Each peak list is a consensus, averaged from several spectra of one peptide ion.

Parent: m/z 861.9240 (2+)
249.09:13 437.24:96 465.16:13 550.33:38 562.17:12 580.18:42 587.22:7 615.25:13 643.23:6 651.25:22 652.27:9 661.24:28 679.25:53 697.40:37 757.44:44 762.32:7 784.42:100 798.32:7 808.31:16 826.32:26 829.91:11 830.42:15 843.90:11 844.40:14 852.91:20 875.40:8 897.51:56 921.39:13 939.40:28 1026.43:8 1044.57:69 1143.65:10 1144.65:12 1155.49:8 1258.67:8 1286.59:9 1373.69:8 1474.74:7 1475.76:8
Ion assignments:
b2: 249.09
y4: 437.24
b4: 465.16
y5: 550.33
b5-H2O: 562.17
b5: 580.18
b6-CH4SO: 615.25
a6: 651.25
a6 isotope: 652.27
b6-H2O: 661.24
b6: 679.25
y6: 697.40
b7-CH4SO: 762.32
y7: 784.42
a7: 798.32
b7-H2O: 808.31
b7: 826.32
parent-CH4SO(2+): 829.91
parent-CH4SO(2+) isotope: 830.42
parent-H2O(2+): 852.91
b8-CH4SO: 875.40
y8: 897.51
b8-H2O: 921.39
b8: 939.40
b9: 1026.43
y9: 1044.57
y10: 1143.65
y10 isotope: 1144.65
b10-H2O: 1155.49
y11: 1258.67
b11: 1286.59
y12: 1373.69
y13: 1474.74
y13 isotope: 1475.76
Possible peptides:
1. M[Oxidation]TTDDVFLSFLPLAH (very high, 99%)
Modified residues: oxidation on M1
Calculated mass: 1721.8335 Da
Bond coverage: 10 of 14
Order not fixed by the main ion series: M1-T2, P12-H15

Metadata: Sample species: Zea mays. Frag. method: CID.